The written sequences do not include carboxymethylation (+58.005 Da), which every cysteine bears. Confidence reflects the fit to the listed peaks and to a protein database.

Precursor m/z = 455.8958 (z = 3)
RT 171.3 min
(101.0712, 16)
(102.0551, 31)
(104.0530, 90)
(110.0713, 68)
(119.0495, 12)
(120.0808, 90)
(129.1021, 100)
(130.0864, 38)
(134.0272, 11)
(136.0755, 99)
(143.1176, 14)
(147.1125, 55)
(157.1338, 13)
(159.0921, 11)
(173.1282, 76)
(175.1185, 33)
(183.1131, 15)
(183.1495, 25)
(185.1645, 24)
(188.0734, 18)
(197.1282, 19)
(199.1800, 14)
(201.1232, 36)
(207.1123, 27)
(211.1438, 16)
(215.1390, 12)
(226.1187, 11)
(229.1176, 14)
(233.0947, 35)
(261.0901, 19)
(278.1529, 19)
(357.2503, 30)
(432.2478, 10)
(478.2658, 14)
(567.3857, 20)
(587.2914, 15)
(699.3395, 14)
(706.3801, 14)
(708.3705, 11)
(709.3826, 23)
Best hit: MEVDGKVESIMK 0.90
Mods: none | Mass error: -1.8 ppm | Intensity explained: 34% | Cleavages seen: 5 of 11 | Neutral mass: 1364.666 Da | Termini: one end was not made by the enzyme
Peak assignments: 129.10: y1-H2O, 104.05: Imm-M, 147.11: y1, 130.09: y1-NH3, 233.09: a2, 102.06: Imm-E, 278.15: y2, 261.09: b2, 478.27: y4, 706.38: y6

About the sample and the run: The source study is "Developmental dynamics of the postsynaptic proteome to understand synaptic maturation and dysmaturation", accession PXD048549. Organisms in this study: Callithrix jacchus and Mus musculus. The study tracks how the protein composition of the postsynaptic density changes during brain development in mice (2 to 12 weeks) and common marmosets (0 to 24 months) using label-free proteomics of purified postsynaptic density fractions. This dataset holds a single marmoset brain run, so it supports no within-dataset comparison. The sample: health: normal; time: adult; extract: postsynaptic density fraction. Digestion was done with trypsin. MS/MS on Q Exactive HF-X, fragmentation by HCD.